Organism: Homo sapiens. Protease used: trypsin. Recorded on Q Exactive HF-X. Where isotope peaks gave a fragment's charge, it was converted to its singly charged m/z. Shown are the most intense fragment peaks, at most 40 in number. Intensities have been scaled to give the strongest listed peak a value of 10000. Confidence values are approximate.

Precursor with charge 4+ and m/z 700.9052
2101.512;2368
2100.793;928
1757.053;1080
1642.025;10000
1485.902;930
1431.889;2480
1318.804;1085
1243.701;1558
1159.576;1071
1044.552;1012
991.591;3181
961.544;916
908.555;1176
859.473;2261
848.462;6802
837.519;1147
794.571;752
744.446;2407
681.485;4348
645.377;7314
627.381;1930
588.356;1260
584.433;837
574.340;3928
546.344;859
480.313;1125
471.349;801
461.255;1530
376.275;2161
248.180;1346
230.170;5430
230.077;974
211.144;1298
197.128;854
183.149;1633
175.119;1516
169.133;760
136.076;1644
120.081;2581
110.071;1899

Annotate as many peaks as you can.
y1+ (175.12), y8+ (848.46), y9+ (961.54), y10+ (1318.80), y11+ (1431.89), y13+ (1642.03), y14+ (1757.05), b3+ (461.26), b4+ (574.34), b5+ (645.38), b6+ (744.45), b7+ (859.47), b9+ (1044.55), b10+ (1159.58), a4+ (546.34), internal-PI-CO (183.15), internal-PI (211.14), internal-DN (230.08), internal-LK(+229.16) (471.35), internal-ILK(+229.16) (584.43), internal-PILK(+229.16) (681.49), internal-PILK(+229.16)I (794.57), imm F (120.08), whole tag (230.17)

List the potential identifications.
(+229.16)-SGSLAVDNADPILK(+229.16)IPFASLASR (99%)

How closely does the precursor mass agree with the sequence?
The calculated m/z equals 700.9048; accordingly, the error equals +0.6 ppm.

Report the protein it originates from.
Glycogen debranching enzyme (AGL, P35573), residues 876 to 898.